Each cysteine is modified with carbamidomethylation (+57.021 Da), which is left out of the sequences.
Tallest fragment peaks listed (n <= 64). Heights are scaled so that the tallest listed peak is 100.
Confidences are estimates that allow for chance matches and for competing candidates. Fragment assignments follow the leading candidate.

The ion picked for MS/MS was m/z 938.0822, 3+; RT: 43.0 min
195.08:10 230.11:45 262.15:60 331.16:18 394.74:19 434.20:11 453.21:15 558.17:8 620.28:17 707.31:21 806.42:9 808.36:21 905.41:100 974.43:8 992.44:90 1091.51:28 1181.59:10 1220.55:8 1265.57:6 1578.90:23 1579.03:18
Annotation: 262.15 y2 +SR, 434.20 y4 +GD, 620.28 y5 +W, 707.31 y6 +S, 808.36 y7 +T, 905.41 y8 +P, 453.21 y8²⁺, 992.44 y9 +S, 1091.51 y10 +V, 1220.55 y11 +E, 230.11 b2 +TQ, 331.16 b3 +T, 806.42 b7, 1181.59 b10 +FLD, 974.43 y9-H2O
Plausible peptides: {"TQTPQLHFLDT[+79.9663]DDEVSPTSWGDSR": "99%"}
Modifications: phosphorylation on T11
Precursor mass error: +7.9 ppm
Share of listed intensity explained: 84%
Cleavages seen: 13 of 23
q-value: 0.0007
Source protein: Telomerase-binding protein EST1A (SMG6, Q86US8)
Protein positions: 469-492
Organism: Homo sapiens
Precursor neutral mass: 2811.225 Da

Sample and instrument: The sample analysed here came from Homo sapiens. Experimental condition: strain: U2OS; material: cells; genotype: stable HA-RelA expression; treatment: etoposide; dose: 50 µM; time: 120 min; medium: DMEM with 10% FBS; extract: anti-HA RelA immunoprecipitation, TiO2 phosphopeptide enrichment. Peptides were produced with trypsin as the protease. MS2 spectra: HCD, acquired on Q Exactive HF.